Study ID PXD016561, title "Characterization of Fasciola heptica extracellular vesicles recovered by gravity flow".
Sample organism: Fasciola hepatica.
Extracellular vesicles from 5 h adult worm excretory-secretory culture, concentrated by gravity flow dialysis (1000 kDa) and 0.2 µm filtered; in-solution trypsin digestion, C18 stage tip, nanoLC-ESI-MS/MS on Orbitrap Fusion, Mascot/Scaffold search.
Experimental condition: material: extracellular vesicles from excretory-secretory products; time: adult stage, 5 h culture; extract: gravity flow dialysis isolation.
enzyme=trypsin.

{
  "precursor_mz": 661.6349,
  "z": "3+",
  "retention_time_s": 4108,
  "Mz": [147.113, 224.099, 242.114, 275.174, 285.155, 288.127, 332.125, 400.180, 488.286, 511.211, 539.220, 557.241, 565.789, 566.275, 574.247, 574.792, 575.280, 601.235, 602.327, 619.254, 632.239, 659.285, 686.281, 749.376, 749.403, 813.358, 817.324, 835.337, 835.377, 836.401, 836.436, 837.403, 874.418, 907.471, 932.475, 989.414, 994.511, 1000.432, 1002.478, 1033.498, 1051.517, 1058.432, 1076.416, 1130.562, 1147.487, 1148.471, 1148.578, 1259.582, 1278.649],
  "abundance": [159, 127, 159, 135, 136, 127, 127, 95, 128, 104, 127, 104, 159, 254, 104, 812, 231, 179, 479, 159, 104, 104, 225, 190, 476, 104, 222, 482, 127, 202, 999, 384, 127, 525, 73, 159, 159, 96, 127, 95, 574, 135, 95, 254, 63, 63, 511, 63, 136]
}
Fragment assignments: 147.113 is y_1 +K, 275.174 is y_2 +Q, 488.286 is y_4 +NV, 602.327 is y_5 +N, 749.403 is y_6 +F, 836.436 is y_7 +S, 907.471 is y_8 +A, 994.511 is y_9 +S, 1051.517 is y_10 +G, 1148.578 is y_11 +P, 574.792 is y_11 2+, 619.254 is b_5, 835.337 is b_7 +SE, 989.414 is b_9 +PG, 1147.487 is b_11 +SA, 1033.498 is y_10-H2O, 1130.562 is y_11-H2O, 565.789 is y_11-H2O 2+, 566.275 is y_11-NH3 2+, 1259.582 is y_12-H2O, 601.235 is b_5-H2O, 817.324 is b_7-H2O, 1058.432 is b_10-H2O, 242.114 is int PGS
Likeliest peptide: WTAEMSEPGSASFNNVQK (99%)
Modified residues: none | Molecular formula: C85H127N23O30S | Calculated monoisotopic mass: 1981.8840 Da | Error: -0.6 ppm | From protein: Uncharacterized protein (D915_004303, A0A4E0RDY1) | Residues: 45-62 | Organism: Fasciola hepatica | Neutral mass: 1981.883 Da